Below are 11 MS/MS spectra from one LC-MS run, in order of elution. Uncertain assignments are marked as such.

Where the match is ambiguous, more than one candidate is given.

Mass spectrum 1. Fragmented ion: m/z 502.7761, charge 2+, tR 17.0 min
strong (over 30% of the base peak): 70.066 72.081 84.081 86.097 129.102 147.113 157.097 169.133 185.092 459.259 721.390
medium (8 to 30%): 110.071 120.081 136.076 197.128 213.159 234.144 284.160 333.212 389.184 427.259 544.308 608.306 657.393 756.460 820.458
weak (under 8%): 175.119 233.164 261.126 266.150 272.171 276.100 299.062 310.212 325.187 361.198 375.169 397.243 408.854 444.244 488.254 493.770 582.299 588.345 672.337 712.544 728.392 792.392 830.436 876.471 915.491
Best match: SPVIM(ox)QVSK (0.99)
Intensity explained: 91%; Bond coverage: 7 of 8
Identified fragments: 147.113 is y1, 234.144 is y2, 333.212 is y3, 608.306 is y5, 721.390 is y6, 361.198 is y6²⁺, 820.458 is y7, 459.259 is y8²⁺, 185.092 is b2, 284.160 is b3, 397.243 is b4, 672.337 is b6, 129.102 is y1-H2O, 444.244 is y4-NH3, 544.308 is y5-CH4SO, 657.393 is y6-CH4SO, 756.460 is y7-CH4SO, 427.259 is y8-CH4SO²⁺, 266.150 is b3-H2O, 157.097 is a2, 493.770 is precursor-H2O²⁺, 169.133 is int. PV-CO, 197.128 is int. PV, 213.159 is int. VI, 261.126 is int. IM(ox), 276.100 is int. M(ox)Q, 310.212 is int. PVI, 375.169 is int. M(ox)QV, 389.184 is int. IM(ox)Q, 488.254 is int. VIM(ox)Q, 70.066 is imm P, 72.081 is imm V, 84.081 is imm K-NH3, 86.097 is imm L/I

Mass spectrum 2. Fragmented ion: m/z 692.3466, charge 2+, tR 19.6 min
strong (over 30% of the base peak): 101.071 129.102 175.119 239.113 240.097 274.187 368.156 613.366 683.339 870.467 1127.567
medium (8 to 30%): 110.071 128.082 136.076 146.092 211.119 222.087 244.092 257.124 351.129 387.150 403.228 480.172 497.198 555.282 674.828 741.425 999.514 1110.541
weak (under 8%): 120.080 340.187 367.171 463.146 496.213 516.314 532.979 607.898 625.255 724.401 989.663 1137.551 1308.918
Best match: QQQEEQPLEVR (0.99)
Intensity explained: 77%; Bond coverage: 9 of 10
Identified fragments: 175.119 is y1, 274.187 is y2, 403.228 is y3, 516.314 is y4, 613.366 is y5, 741.425 is y6, 870.467 is y7, 999.514 is y8, 1127.567 is y9, 257.124 is b2, 724.401 is y6-NH3, 1110.541 is y9-NH3, 555.282 is y9-H2O²⁺, 239.113 is b2-H2O, 240.097 is b2-NH3, 367.171 is b3-H2O, 368.156 is b3-NH3, 496.213 is b4-H2O, 497.198 is b4-NH3, 625.255 is b5-H2O, 101.071 is a1, 683.339 is precursor-H2O²⁺, 340.187 is int. PLE, 387.150 is int. QEE

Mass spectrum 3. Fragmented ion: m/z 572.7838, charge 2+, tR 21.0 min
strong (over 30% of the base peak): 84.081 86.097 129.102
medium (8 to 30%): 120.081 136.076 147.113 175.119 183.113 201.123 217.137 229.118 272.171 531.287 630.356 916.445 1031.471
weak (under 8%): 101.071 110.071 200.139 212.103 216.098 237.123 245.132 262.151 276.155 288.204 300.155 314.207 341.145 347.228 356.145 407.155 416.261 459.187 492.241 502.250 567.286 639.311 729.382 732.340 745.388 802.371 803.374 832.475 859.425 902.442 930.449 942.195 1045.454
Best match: IDGNDVDQIR (0.99)
Intensity explained: 46%; Bond coverage: 9 of 9
Identified fragments: 175.119 is y1, 288.204 is y2, 416.261 is y3, 531.287 is y4, 630.356 is y5, 745.388 is y6, 859.425 is y7, 916.445 is y8, 1031.471 is y9, 229.118 is b2, 201.123 is a2, 86.097 is imm L/I, 101.071 is imm Q

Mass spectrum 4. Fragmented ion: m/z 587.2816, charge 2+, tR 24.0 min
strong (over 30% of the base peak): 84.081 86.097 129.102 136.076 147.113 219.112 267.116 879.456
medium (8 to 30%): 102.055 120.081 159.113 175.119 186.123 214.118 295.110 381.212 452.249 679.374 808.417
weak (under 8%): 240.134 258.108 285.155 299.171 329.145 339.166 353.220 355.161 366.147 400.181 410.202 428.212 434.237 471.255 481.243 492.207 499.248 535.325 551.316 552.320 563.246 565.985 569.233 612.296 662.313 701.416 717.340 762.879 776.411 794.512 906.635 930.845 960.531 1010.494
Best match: YMAEGAVAYAK (0.90)
Intensity explained: 58%; Bond coverage: 8 of 10
Identified fragments: 147.113 is y1, 381.212 is y3, 452.249 is y4, 551.316 is y5, 679.374 is y7, 808.417 is y8, 879.456 is y9, 1010.494 is y10, 295.110 is b2, 366.147 is b3, 129.102 is y1-H2O, 434.237 is y4-H2O, 267.116 is a2, 258.108 is int. AEG, 299.171 is int. GAVA, 329.145 is int. AEGA, 84.081 is imm K-NH3, 102.055 is imm E, 136.076 is imm Y

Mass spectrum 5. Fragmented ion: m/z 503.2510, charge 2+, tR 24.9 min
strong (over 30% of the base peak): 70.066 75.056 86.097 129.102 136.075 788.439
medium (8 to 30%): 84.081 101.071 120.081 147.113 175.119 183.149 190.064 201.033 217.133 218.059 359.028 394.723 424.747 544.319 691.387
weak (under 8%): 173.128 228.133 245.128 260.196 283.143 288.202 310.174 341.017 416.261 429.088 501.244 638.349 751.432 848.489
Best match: GC(cam)PFQQLR (0.99)
Intensity explained: 58%; Bond coverage: 6 of 7
Identified fragments: 175.119 is y1, 288.202 is y2, 416.261 is y3, 544.319 is y4, 691.387 is y5, 788.439 is y6, 394.723 is y6²⁺, 218.059 is b2, 190.064 is a2, 217.133 is int. PF-CO, 245.128 is int. PF, 501.244 is int. PFQQ, 70.066 is imm P, 86.097 is imm L/I, 101.071 is imm Q, 120.081 is imm F

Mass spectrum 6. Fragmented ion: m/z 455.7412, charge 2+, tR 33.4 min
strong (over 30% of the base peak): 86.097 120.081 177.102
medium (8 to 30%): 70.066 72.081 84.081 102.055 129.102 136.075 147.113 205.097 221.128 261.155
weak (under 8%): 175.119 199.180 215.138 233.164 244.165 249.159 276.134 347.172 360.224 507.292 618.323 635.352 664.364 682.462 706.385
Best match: GFAQFVGGK (0.99)
Intensity explained: 55%; Bond coverage: 6 of 8
Identified fragments: 147.113 is y1, 261.155 is y3, 360.224 is y4, 507.292 is y5, 635.352 is y6, 706.385 is y7, 205.097 is b2, 276.134 is b3, 129.102 is y1-H2O, 618.323 is y6-NH3, 177.102 is a2, 347.172 is int. FAQ, 72.081 is imm V, 84.081 is imm K-NH3, 120.081 is imm F

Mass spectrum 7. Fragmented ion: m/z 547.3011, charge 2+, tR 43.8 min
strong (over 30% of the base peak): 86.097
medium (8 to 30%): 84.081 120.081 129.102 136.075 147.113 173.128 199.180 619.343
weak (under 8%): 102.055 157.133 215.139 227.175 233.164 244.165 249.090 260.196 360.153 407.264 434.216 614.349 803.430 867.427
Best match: IITM(ox)PDFLK (0.99)
Intensity explained: 82%; Bond coverage: 5 of 8
Identified fragments: 147.113 is y1, 260.196 is y2, 407.264 is y3, 619.343 is y5, 867.427 is y7, 434.216 is y7²⁺, 227.175 is b2, 129.102 is y1-H2O, 803.430 is y7-CH4SO, 199.180 is a2, 215.139 is int. IT, 249.090 is int. TM(ox), 360.153 is int. PDF, 84.081 is imm K-NH3, 86.097 is imm L/I, 120.081 is imm F

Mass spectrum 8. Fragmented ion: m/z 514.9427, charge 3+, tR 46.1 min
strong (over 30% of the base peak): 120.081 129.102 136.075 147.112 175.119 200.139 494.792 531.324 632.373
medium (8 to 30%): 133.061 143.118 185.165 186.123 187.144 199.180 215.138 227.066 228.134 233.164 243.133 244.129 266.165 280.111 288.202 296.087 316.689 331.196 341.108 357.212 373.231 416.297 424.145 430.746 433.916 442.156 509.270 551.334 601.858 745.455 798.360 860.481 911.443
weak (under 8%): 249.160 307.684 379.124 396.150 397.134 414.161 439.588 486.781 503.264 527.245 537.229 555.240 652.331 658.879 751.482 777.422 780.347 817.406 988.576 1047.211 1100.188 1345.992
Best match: YDYLKDILSK(ac)SR (0.80)
Identified fragments: 175.119 is y1, 632.373 is y5, 316.689 is y5²⁺, 745.455 is y6, 373.231 is y6²⁺, 860.481 is y7, 430.746 is y7²⁺, 988.576 is y8, 494.792 is y8²⁺, 551.334 is y9²⁺, 442.156 is b3, 555.240 is b4, 798.360 is b6, 911.443 is b7, 307.684 is y5-H2O²⁺, 424.145 is b3-H2O, 537.229 is b4-H2O, 780.347 is b6-H2O, 414.161 is a3, 527.245 is a4, 509.270 is precursor-NH3³⁺, 357.212 is int. LKD, 136.075 is imm Y, 143.118 is imm K(ac)

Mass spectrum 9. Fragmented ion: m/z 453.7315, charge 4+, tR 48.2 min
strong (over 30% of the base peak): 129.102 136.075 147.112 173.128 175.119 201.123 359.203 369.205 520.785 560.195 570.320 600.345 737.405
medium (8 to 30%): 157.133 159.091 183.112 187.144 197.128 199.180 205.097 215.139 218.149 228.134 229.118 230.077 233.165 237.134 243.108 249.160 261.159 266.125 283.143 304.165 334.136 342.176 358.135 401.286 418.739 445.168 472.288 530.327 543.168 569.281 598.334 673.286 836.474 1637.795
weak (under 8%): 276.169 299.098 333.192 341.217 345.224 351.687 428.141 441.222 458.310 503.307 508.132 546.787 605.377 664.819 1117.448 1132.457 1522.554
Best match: DSNQDLVGFVHQIPSR (0.99)
Intensity explained: 59%; Bond coverage: 10 of 15
Identified fragments: 175.119 is y1, 359.203 is y3, 472.288 is y4, 600.345 is y5, 737.405 is y6, 369.205 is y6²⁺, 836.474 is y7, 418.739 is y7²⁺, 520.785 is y9²⁺, 570.320 is y10²⁺, 445.168 is b4, 560.195 is b5, 1637.795 is b15, 342.176 is y3-NH3, 228.134 is y4-NH3²⁺, 299.098 is b3-H2O, 428.141 is b4-NH3, 543.168 is b5-NH3, 201.123 is int. DL-CO, 205.097 is int. GF, 229.118 is int. DL, 237.134 is int. VH, 243.108 is int. NQ, 266.125 is int. HQ, 304.165 is int. VGF, 358.135 is int. NQD, 441.222 is int. GFVH

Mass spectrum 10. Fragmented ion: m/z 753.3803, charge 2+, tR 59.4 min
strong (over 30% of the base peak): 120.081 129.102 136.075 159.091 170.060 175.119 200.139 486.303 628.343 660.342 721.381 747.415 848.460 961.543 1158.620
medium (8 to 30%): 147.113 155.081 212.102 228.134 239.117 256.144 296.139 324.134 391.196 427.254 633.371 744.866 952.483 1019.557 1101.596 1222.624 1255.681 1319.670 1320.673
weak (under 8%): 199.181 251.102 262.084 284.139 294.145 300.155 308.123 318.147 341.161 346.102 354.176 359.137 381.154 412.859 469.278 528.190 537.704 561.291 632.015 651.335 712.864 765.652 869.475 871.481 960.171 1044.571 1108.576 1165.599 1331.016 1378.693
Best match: WPGGM(ox)LTNFPTIR (0.99)
Intensity explained: 62%; Bond coverage: 10 of 12
Identified fragments: 175.119 is y1, 486.303 is y4, 633.371 is y5, 747.415 is y6, 848.460 is y7, 961.543 is y8, 1108.576 is y9, 1165.599 is y10, 1222.624 is y11, 1319.670 is y12, 660.342 is y12²⁺, 284.139 is b2, 341.161 is b3, 469.278 is y4-NH3, 1101.596 is y10-CH4SO, 1158.620 is y11-CH4SO, 1255.681 is y12-CH4SO, 628.343 is y12-CH4SO²⁺, 651.335 is y12-H2O²⁺, 256.144 is a2, 721.381 is precursor-CH4SO²⁺, 744.866 is precursor-NH3²⁺, 155.081 is int. PG, 212.102 is int. PGG, 262.084 is int. GGM(ox), 318.147 is int. GM(ox)L, 359.137 is int. PGGM(ox), 120.081 is imm F, 159.091 is imm W, 1320.673 is y12 isotope

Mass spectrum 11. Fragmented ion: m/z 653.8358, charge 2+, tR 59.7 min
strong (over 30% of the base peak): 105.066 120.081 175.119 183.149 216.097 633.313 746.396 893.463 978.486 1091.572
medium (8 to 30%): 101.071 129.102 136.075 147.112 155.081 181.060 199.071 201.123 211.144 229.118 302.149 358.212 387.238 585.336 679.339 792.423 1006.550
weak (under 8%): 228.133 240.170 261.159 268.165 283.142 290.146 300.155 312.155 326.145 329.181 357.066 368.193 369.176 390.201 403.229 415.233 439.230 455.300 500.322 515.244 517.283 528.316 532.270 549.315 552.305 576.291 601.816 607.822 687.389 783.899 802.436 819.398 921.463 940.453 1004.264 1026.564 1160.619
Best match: SQLGEIFELDR (0.99)
Intensity explained: 48%; Bond coverage: 9 of 10
Identified fragments: 175.119 is y1, 290.146 is y2, 403.229 is y3, 532.270 is y4, 679.339 is y5, 792.423 is y6, 921.463 is y7, 978.486 is y8, 1091.572 is y9, 216.097 is b2, 329.181 is b3, 515.244 is b5, 199.071 is b2-NH3, 312.155 is b3-NH3, 368.193 is b4-H2O, 369.176 is b4-NH3, 201.123 is int. LD-CO, 229.118 is int. LD, 261.159 is int. IF, 300.155 is int. LGE, 390.201 is int. EIF, 101.071 is imm Q, 120.081 is imm F

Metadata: Digestion enzyme: trypsin. The measurements were made on Q Exactive HF.